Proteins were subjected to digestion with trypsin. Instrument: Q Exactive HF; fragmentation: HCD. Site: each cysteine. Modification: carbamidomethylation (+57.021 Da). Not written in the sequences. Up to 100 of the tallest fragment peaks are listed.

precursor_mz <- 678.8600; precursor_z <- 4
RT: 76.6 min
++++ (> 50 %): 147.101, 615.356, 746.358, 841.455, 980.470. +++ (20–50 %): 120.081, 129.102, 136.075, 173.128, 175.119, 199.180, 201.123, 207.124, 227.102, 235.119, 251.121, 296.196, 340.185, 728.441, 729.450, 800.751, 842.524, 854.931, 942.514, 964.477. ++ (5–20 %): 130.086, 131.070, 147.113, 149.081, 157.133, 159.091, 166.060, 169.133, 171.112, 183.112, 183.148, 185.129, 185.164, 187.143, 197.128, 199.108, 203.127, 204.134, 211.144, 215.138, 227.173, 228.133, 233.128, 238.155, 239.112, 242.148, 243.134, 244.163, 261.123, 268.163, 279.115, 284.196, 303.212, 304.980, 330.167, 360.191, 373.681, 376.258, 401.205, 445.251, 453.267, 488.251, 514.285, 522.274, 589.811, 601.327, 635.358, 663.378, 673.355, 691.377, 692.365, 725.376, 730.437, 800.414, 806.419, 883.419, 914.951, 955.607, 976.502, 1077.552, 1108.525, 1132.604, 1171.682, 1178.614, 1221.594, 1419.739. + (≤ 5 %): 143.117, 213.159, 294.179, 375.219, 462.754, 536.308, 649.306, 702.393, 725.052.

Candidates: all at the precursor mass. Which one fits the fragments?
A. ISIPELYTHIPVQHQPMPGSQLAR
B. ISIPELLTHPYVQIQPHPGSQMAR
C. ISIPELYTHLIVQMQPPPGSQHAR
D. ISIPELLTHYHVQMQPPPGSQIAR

Answer: B (ISIPELLTHPYVQIQPHPGSQMAR). The matched b and y ions number 5 for A, 13 for B, 4 for C and 6 for D.

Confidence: 0.99
Interpreted peaks: 136.075 (immonium Y), 173.128 (a2), 175.119 (y1), 183.112 (b2-H2O), 201.123 (b2), 296.196 (b3-H2O), 340.185 (IPE internal), 360.191 (PYV internal), 373.681 (y7++), 453.267 (IPEL internal), 488.251 (PYVQ internal), 649.306 (y6), 691.377 (PELLTH internal), 725.052 (y19+++), 746.358 (y7), 800.414 (y21+++), 800.751 (y21+++ M+1), 806.419 (y14++), 854.931 (y15++), 883.419 (y8), 914.951 (y16-NH3++), 980.470 (y9), 1108.525 (y10), 1221.594 (y11)